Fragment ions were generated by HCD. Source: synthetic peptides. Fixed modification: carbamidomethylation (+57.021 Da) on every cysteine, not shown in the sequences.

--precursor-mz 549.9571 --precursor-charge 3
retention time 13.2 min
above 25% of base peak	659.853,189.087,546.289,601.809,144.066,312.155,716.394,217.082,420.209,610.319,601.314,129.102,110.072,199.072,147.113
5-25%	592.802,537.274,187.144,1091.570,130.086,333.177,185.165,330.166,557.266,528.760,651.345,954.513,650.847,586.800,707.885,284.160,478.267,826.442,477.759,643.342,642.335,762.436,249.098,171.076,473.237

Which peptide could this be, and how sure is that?
DTLVQHQRIHSGEK (very high)

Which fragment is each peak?
110.072 imm(H), 129.102 y1-H2O, 130.086 y1-NH3, 147.113 y1, 189.087 a2, 199.072 b2-H2O, 217.082 b2, 312.155 b3-H2O, 330.166 b3, 333.177 y3, 420.209 y4, 477.759 y8++, 546.289 y9++, 557.266 y5, 601.314 y10-H2O++, 601.809 y10-NH3++, 610.319 y10++, 650.847 y11-H2O++, 651.345 y11-NH3++, 659.853 y11++, 707.885 y12-NH3++, 716.394 y12++, 954.513 y8, 1091.570 y9